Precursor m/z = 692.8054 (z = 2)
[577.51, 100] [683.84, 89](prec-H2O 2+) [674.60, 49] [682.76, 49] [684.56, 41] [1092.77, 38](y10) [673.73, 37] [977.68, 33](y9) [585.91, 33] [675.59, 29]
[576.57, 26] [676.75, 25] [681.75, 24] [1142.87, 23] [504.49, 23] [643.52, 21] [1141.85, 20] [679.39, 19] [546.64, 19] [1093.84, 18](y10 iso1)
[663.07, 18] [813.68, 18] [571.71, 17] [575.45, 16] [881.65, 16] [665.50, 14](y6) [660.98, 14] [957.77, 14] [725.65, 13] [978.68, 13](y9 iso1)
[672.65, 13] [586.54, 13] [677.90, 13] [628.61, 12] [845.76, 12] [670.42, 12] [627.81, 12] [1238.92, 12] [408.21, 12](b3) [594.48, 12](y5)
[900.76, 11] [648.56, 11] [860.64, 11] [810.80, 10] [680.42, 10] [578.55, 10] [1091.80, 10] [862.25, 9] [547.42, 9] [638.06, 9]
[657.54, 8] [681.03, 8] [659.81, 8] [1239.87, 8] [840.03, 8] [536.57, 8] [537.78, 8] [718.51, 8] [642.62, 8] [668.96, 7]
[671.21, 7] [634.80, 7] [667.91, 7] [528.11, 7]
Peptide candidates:
  YEDPNTAFQDGK: 90%
Modifications: none
Monoisotopic mass: 1383.5943 Da
Mass error: +1.4 ppm
Intensity explained: 19%
Backbone bonds with an ion: 4 of 11
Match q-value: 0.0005

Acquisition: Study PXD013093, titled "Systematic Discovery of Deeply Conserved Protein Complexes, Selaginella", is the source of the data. Organism of origin: Selaginella moellendorffii. Co-fractionation mass spectrometry of a native protein extract from the spike moss Selaginella moellendorffii to discover conserved protein complexes. One extract from green tissue was separated by size exclusion chromatography and by a triple-column ion exchange series, and each fraction was analysed by LC-MS/MS. Experimental condition: run type: fraction series; material: green tissue; extract: native protein extract, size exclusion chromatography; fraction: SEC fraction 23. Digestion protease: trypsin. Mass spectrometer: Orbitrap Fusion Lumos. Expect fragment mass errors of up to 0.5 m/z.